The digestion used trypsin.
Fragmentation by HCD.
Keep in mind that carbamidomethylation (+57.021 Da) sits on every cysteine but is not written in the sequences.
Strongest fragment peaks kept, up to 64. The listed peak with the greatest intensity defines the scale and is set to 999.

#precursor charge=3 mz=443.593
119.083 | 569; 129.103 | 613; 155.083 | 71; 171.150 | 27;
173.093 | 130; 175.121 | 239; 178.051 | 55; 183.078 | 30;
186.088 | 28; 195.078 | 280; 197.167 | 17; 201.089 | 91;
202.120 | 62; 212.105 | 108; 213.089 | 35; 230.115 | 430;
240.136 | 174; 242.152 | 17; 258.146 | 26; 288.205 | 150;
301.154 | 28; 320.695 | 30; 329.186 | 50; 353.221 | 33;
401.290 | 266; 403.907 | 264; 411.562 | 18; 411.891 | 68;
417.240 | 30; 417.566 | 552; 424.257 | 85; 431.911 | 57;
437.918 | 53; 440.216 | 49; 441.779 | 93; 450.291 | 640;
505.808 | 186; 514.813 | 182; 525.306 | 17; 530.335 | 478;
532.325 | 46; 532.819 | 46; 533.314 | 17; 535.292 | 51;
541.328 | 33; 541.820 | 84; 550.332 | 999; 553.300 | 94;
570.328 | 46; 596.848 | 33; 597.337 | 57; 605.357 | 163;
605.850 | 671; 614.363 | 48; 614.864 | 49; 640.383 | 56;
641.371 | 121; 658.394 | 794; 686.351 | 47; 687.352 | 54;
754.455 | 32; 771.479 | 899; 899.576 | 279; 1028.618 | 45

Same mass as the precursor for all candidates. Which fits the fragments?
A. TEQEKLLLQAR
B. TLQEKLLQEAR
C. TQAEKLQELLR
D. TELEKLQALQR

Best fit: C
Matched b and y ions per candidate: 2 for A, 2 for B, 14 for C and 2 for D.

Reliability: high
Identified fragments:
175.121,y1
288.205,y2
401.290,y3
530.335,y4
658.394,y5
771.479,y6
899.576,y7
450.291,y7(2+)
1028.618,y8
514.813,y8(2+)
550.332,y9(2+)
614.363,y10(2+)
230.115,b2
301.154,b3
640.383,y5-18
641.371,y5-17
320.695,y5-18(2+)
754.455,y6-17
441.779,y7-17(2+)
505.808,y8-18(2+)
541.328,y9-18(2+)
541.820,y9-17(2+)
605.357,y10-18(2+)
605.850,y10-17(2+)
212.105,b2-18
213.089,b2-17
202.120,a2
437.918,precursor-17(3+)
173.093,internal-AE-28
183.078,internal-AE-18
201.089,internal-AE
240.136,internal-EK-18
242.152,internal-LQ
258.146,internal-EK
329.186,internal-AEK
614.864,y10(2+) 13C